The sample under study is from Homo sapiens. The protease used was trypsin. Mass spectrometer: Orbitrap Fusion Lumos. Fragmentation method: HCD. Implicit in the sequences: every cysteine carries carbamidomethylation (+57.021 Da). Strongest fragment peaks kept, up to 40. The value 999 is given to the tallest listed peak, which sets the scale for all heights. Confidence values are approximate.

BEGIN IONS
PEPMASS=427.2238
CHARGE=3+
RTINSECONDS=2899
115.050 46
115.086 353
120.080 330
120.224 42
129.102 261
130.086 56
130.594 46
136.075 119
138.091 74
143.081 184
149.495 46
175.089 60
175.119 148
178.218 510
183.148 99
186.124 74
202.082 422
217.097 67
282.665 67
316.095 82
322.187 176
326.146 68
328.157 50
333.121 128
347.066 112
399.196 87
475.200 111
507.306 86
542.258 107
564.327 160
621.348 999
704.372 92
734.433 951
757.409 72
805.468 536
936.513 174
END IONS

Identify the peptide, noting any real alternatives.
1. AASNMALGK[GG]FR - secure, 99%

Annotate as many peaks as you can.
175.119 y1; 322.187 y2; 564.327 y3; 282.665 y3++; 621.348 y4; 734.433 y5; 805.468 y6; 936.513 y7; 143.081 b2; 475.200 b5; 326.146 b4-H2O; 115.086 a2; 202.082 int(SN); 333.121 int(SNM); 120.080 immonium F